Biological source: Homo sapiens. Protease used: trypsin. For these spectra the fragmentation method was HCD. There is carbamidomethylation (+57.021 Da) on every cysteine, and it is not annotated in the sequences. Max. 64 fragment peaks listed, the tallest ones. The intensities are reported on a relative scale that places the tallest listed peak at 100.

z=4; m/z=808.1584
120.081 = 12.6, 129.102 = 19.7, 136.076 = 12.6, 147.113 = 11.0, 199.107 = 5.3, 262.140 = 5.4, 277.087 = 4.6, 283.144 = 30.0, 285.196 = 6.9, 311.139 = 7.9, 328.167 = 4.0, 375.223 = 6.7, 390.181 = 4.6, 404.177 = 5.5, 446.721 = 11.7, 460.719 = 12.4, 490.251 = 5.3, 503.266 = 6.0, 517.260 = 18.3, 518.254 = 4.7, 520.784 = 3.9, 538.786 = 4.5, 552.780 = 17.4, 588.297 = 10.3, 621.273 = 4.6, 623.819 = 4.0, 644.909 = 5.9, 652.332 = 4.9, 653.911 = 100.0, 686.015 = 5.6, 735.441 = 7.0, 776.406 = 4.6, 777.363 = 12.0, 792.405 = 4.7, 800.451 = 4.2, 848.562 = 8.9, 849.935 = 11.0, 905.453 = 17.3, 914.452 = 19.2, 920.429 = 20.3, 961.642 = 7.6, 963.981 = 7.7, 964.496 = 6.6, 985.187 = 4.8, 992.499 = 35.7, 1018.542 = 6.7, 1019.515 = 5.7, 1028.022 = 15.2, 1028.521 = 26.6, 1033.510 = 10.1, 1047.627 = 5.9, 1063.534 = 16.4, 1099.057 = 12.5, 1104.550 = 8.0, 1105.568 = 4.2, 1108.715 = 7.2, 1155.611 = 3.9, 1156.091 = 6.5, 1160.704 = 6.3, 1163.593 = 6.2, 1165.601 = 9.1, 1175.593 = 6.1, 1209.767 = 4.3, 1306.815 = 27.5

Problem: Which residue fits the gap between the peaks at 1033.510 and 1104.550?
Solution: The spacing of 71.040 matches alanine (A), whose residue mass is 71.037.

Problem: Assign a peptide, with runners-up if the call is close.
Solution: M[+15.9949]ESTRWLLAAAGVEFEEKFIKSAEDLDK [99%]

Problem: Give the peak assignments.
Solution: y1 at 147.11, y2 at 262.14, y3 at 375.22, y4 at 490.25, y7 at 777.36, y8 at 905.45, y9 at 1018.54, y10 at 1165.60, y13++ at 776.41, y14++ at 849.94, y15++ at 914.45, y16++ at 963.98, y17++ at 992.50, y18++ at 1028.02, y19++ at 1063.53, y20++ at 1099.06, y21++ at 1155.61, y26+++ at 985.19, b2 at 277.09, b5 at 621.27, b5++ at 311.14, b6++ at 404.18, b7 at 920.43, b7++ at 460.72, b8 at 1033.51, b8++ at 517.26, b9 at 1104.55, b9++ at 552.78, b10 at 1175.59, b10++ at 588.30, b11++ at 623.82, b12++ at 652.33, b27+++ at 1028.52, y1-H2O at 129.10, y18-NH3++ at 1019.52, immonium F at 120.08

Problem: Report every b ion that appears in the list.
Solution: b2, b5, b6, b7, b8, b9, b10, b11, b12 and b27.

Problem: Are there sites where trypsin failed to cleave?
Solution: 3 (after R5, K18 and K21).

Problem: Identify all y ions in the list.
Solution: y1, y2, y3, y4, y7, y8, y9, y10, y13, y14, y15, y16, y17, y18, y19, y20, y21 and y26.

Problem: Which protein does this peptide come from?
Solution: Glutathione S-transferase A1 (GSTA1, P08263), residues 16 to 43.